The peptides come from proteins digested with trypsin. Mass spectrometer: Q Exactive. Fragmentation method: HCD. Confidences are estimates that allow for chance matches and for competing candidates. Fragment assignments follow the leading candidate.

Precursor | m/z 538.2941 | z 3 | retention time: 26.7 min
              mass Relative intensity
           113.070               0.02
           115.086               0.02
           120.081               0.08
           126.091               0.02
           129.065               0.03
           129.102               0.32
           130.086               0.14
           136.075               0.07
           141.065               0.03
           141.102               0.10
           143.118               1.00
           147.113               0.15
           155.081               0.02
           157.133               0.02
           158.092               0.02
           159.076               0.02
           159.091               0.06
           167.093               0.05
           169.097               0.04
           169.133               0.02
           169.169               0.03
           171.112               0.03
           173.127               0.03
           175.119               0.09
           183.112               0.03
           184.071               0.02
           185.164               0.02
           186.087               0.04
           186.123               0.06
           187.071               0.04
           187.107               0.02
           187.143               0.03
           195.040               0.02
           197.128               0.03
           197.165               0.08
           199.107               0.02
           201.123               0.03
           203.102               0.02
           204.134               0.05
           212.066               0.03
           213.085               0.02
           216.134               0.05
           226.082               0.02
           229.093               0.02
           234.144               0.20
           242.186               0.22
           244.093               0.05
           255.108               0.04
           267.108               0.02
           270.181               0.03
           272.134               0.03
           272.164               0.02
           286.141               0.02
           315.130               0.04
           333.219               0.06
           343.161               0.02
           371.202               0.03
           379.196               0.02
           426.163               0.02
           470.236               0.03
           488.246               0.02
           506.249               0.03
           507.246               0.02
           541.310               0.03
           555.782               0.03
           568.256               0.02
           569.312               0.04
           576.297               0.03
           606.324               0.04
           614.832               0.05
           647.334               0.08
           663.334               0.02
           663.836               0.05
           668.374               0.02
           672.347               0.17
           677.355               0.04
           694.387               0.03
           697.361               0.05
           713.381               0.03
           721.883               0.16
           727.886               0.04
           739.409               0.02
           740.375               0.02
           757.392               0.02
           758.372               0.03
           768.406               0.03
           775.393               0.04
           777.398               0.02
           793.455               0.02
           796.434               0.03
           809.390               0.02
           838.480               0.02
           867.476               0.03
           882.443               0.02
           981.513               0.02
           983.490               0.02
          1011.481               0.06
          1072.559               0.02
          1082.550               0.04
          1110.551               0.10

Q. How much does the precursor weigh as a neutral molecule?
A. Multiplying (m/z − 1.00728) by 3 gives a neutral mass of 1611.860 Da.

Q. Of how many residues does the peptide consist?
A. A total of 14 residues.

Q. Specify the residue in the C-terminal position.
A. That is lysine (K).

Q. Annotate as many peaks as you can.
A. [(147.11, "y(1)+"), (234.14, "y(2)+"), (576.30, "y(5)+"), (647.33, "y(6)+"), (775.39, "y(7)+"), (1072.56, "y(10)+"), (614.83, "y(11)++"), (672.35, "y(12)++"), (721.88, "y(13)++"), (171.11, "b(1)+"), (270.18, "b(2)+"), (541.31, "b(4)+"), (739.41, "b(6)+"), (838.48, "b(7)+"), (129.10, "y(1)-H2O+"), (130.09, "y(1)-NH3+"), (216.13, "y(2)-H2O+"), (758.37, "y(7)-NH3+"), (379.20, "y(7)-H2O++"), (606.32, "y(11)-NH3++"), (663.84, "y(12)-NH3++"), (143.12, "a(1)+"), (242.19, "a(2)+"), (158.09, "internal AN-CO"), (169.10, "internal VS-H2O"), (173.13, "internal TV-CO"), (183.11, "internal TV-H2O"), (186.09, "internal AN"), (187.11, "internal VS"), (199.11, "internal PT"), (201.12, "internal TV"), (226.08, "internal NE-H2O"), (244.09, "internal NE"), (272.13, "internal DR"), (315.13, "internal ANE"), (343.16, "internal NEV"), (371.20, "internal VDR"), (470.24, "internal DRPT")]

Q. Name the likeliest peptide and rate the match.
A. (+57.02)-LVDRPTVQANEVSK
Posterior probability: 85%
Alternative assignments: anything else (15%)

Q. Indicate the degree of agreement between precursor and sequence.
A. The calculated m/z comes out at 538.2933, for an error of +1.5 ppm.

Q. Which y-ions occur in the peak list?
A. y1, y2, y5, y6, y7, y10, y11, y12 and y13.

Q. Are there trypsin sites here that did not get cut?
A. No.